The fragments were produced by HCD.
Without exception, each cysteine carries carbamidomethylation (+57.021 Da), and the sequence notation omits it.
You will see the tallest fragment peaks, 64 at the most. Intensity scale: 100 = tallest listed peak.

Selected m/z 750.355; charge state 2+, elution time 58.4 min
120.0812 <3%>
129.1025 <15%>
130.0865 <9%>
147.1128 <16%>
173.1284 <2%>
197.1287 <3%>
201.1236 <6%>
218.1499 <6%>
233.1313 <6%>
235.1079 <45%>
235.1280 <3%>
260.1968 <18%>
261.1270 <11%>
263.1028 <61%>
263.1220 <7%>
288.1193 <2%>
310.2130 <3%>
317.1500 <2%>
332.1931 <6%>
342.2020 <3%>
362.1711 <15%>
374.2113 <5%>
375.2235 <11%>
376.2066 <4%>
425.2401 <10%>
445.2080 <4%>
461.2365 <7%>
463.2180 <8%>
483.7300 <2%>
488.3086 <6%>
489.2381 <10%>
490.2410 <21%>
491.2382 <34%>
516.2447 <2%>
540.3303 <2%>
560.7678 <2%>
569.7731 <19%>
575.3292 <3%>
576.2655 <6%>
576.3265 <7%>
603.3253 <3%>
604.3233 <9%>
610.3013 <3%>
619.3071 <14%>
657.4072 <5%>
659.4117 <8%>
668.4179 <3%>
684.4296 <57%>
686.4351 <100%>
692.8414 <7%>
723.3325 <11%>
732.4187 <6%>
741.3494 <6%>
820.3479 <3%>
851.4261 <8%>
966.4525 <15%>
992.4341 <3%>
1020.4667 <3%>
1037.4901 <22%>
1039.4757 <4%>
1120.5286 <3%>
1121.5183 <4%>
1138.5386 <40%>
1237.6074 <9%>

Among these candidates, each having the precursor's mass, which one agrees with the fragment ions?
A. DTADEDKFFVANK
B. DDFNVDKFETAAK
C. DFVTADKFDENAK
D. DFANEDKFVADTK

C fits best.

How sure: 99%
Fragment assignments: 147.1128 y1, 218.1499 y2, 332.1931 y3, 461.2365 y4, 576.2655 y5, 723.3325 y6, 851.4261 y7, 966.4525 y8, 483.7300 y8++, 1037.4901 y9, 1138.5386 y10, 569.7731 y10++, 1237.6074 y11, 619.3071 y11++, 692.8414 y12++, 263.1028 b2, 362.1711 b3, 463.2180 b4, 1039.4757 b9, 129.1025 y1-H2O, 130.0865 y1-NH3, 201.1236 y2-NH3, 1020.4667 y9-NH3, 1120.5286 y10-H2O, 1121.5183 y10-NH3, 560.7678 y10-H2O++, 610.3013 y11-H2O++, 445.2080 b4-H2O, 516.2447 b5-H2O, 235.1079 a2, 741.3494 prec-H2O++, 288.1193 internal TAD, 120.0812 F immonium